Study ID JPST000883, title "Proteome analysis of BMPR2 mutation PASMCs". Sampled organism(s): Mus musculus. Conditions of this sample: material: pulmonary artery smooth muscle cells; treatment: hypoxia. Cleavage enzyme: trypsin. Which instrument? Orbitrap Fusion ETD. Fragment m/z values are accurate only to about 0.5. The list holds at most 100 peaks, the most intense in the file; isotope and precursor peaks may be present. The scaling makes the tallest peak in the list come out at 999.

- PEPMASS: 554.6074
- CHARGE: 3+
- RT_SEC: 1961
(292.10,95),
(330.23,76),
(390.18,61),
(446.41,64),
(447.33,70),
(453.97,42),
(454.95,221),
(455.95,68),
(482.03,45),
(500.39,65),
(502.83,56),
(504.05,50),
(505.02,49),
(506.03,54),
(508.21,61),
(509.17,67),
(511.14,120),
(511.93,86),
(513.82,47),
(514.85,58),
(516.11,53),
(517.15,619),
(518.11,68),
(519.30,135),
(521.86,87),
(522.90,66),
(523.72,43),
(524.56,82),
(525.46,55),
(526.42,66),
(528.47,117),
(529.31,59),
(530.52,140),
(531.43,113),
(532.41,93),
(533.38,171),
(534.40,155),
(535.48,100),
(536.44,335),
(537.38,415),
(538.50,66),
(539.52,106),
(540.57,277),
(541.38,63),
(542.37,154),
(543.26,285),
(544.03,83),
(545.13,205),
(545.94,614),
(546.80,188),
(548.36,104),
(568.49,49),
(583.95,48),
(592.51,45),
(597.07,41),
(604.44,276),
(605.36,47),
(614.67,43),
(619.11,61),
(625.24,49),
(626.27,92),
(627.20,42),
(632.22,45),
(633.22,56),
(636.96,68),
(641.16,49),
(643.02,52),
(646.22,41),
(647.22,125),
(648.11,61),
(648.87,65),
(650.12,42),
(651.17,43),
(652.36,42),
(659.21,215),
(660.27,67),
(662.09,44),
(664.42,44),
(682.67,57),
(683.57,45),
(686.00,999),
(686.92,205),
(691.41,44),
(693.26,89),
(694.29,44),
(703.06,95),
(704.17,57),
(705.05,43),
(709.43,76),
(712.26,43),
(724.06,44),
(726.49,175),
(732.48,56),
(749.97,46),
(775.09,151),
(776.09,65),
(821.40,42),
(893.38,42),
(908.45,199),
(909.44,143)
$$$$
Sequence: YKYWFSKPGDQSR, secure, 99%
Modifications: none
Formula: C78H108N20O21
Monoisotopic mass: 1660.7998 Da
Intensity explained: 16%
Protein: Lipase maturation factor 2 (Lmf2, Q8C3X8)
Residues: 561-573
Organism: Mus musculus
Neutral mass: 1660.800 Da
Stretches of unproven order: Y1-K2, F5-K7, P8-D10, Q11-R13
Fragment annotation: y11^2 686.00, y10^2 604.44, y6 659.21, y9^2 511.14, b2 292.10, y6 13C 660.27, y3 390.18